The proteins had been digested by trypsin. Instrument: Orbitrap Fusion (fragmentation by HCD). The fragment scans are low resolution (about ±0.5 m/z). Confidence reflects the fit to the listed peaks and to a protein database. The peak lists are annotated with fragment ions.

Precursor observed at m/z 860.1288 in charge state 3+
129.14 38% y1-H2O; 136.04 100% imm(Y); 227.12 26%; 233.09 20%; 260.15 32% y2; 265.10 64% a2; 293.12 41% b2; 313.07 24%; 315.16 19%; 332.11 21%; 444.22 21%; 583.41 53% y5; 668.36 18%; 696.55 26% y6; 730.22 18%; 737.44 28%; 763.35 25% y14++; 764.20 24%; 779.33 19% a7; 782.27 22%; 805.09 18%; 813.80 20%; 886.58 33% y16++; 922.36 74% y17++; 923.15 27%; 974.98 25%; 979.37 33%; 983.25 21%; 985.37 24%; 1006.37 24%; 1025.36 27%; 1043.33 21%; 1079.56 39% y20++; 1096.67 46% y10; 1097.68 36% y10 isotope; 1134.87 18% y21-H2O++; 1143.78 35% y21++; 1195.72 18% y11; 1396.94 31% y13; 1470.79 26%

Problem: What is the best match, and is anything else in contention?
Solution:
#1 YEESNIAFVENSVANSKLPLILK, probability 0.99

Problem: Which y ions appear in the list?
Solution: y2, y5, y6, y10, y11, y13, y14, y16, y17, y20 and y21.

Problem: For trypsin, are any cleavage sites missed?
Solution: Yes: after K17 (1 in all).